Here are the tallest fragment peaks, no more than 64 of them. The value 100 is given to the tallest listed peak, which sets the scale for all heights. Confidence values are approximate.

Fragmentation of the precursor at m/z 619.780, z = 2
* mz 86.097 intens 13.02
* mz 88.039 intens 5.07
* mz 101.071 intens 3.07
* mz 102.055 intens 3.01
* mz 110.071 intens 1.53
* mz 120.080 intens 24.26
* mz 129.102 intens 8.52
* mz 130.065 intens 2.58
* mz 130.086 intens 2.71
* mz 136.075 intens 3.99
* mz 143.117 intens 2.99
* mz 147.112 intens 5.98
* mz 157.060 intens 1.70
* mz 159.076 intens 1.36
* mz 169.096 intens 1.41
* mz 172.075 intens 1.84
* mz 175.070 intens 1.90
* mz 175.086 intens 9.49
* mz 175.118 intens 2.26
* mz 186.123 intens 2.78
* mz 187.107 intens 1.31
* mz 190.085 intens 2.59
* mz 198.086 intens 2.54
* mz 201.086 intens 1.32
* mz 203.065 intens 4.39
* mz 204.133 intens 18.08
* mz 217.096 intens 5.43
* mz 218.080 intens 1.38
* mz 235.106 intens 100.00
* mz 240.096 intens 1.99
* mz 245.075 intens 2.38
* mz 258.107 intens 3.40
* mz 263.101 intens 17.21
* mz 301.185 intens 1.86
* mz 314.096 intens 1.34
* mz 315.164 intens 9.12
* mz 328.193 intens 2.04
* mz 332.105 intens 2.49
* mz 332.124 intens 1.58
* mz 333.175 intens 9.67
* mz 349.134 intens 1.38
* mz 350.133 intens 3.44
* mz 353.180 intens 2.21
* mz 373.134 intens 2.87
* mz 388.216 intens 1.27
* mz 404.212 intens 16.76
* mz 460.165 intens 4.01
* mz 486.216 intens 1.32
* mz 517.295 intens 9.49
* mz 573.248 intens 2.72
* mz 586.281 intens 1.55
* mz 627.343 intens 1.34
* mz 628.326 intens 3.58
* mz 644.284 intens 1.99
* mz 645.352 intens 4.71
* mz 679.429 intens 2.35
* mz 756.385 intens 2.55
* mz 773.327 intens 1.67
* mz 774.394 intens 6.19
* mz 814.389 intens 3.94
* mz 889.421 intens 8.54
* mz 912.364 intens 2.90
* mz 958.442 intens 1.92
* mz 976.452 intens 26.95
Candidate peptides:
  DFSDEQLAEGK (confidence 99%)
Peak annotations:
86.097 → imm L/I
88.039 → a1
101.071 → imm Q
102.055 → imm E
120.080 → imm F
129.102 → y1-H2O
130.086 → y1-NH3
147.112 → y1
175.070 → internal SD-CO
186.123 → y2-H2O
187.107 → y2-NH3
201.086 → internal AE
203.065 → internal SD
204.133 → y2
235.106 → a2
240.096 → internal EQ-H2O
245.075 → internal DE
258.107 → internal EQ
263.101 → b2
314.096 → internal SDE-H2O
315.164 → y3-H2O
332.105 → internal SDE
332.124 → b3-H2O
333.175 → y3
350.133 → b3
373.134 → internal DEQ
404.212 → y4
460.165 → internal SDEQ
486.216 → internal DEQL
517.295 → y5
627.343 → y6-H2O
628.326 → y6-NH3
645.352 → y6
756.385 → y7-H2O
774.394 → y7
889.421 → y8
958.442 → y9-H2O
976.452 → y9

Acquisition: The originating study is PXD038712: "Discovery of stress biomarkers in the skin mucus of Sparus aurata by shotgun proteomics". The origin of the sample is Sparus aurata. Sample conditions: material: skin mucus; treatment: hypoxia. The digestion used trypsin. The experiment used Q Exactive as its mass spectrometer.